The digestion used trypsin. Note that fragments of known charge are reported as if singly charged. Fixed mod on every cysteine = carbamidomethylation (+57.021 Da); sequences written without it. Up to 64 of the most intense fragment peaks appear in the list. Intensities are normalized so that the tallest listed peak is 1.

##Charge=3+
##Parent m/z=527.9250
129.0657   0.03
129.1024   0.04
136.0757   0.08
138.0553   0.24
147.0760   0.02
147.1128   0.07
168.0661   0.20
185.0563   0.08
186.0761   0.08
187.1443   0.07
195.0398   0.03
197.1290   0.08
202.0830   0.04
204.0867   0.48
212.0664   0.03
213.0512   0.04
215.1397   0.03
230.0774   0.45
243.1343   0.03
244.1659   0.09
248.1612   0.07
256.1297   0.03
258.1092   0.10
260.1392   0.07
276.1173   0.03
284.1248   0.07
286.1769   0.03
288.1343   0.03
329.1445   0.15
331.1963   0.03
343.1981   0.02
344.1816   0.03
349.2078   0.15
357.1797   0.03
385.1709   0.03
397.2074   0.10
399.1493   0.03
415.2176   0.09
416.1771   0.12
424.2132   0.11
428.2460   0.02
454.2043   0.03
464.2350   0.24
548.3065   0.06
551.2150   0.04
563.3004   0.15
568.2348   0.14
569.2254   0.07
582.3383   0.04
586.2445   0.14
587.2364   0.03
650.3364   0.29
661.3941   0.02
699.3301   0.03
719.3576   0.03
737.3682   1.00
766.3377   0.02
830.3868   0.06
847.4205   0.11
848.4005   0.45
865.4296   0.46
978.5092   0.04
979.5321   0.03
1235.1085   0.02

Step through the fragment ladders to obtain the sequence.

With a charge of 3+, the precursor at m/z 527.9250 amounts to 1580.753 Da as a neutral molecule.

y ladder as read from the C-terminus, with water plus a proton (19.018) as the base:
y1 147.1128: +128.0950 = K
y2 248.1612: +101.0484 = T
y3 349.2078: +101.0466 = T
y4 464.2350: +115.0272 = D
y5 563.3004: +99.0654 = V
y6 650.3364: +87.0360 = S
y7 737.3682: +87.0318 = S
y8 865.4296: +128.0614 = Q
y9 978.5092: +113.0796 = L/I
Beyond the last y ion, up to the whole peptide (MH+): 603.25 = a gap, not read here

Stepping through the b ions from the N-terminus, beginning from a proton (1.007):
b2 230.0774: +229.0701 = a gap that may be D + N (this step gives no order)
b3 329.1445: +99.0671 = V
b4 416.1771: +87.0326 = S

Across the two ladders, b 416.1771 to the complement of y 978.5092: 188.08 = a gap that may be G + M, or S + T (this step gives no order)

These steps get as far as {229.0701}VS{188.08}LQSSVDTTK, leaving the gaps open. Each L may be isoleucine.

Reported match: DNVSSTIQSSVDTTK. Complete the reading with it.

229.0701: DN, 229.070 by calculation
188.08: ST, 188.080 by calculation
The whole peptide comes to 1580.753 Da, against 1580.753 measured.

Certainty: 99%
What each peak is:
* 147.1128 = y1 +K
* 248.1612 = y2 +T
* 349.2078 = y3 +T
* 464.2350 = y4 +D
* 563.3004 = y5 +V
* 650.3364 = y6 +S
* 737.3682 = y7 +S
* 865.4296 = y8 +Q
* 978.5092 = y9 +I
* 230.0774 = b2 +DN
* 329.1445 = b3 +V
* 416.1771 = b4 +S
* 129.1024 = y1-H2O
* 331.1963 = y3-H2O
* 719.3576 = y7-H2O
* 847.4205 = y8-H2O
* 848.4005 = y8-NH3
* 424.2132 = y8-H2O 2+
* 212.0664 = b2-H2O
* 213.0512 = b2-NH3
* 399.1493 = b4-NH3
* 586.2445 = b6-H2O
* 587.2364 = b6-NH3
* 699.3301 = b7-H2O
* 202.0830 = a2
* 187.1443 = internal-TI-CO
* 197.1290 = internal-TI-H2O
* 215.1397 = internal-TI
* 258.1092 = internal-SST-H2O
* 276.1173 = internal-SST
* 343.1981 = internal-TIQ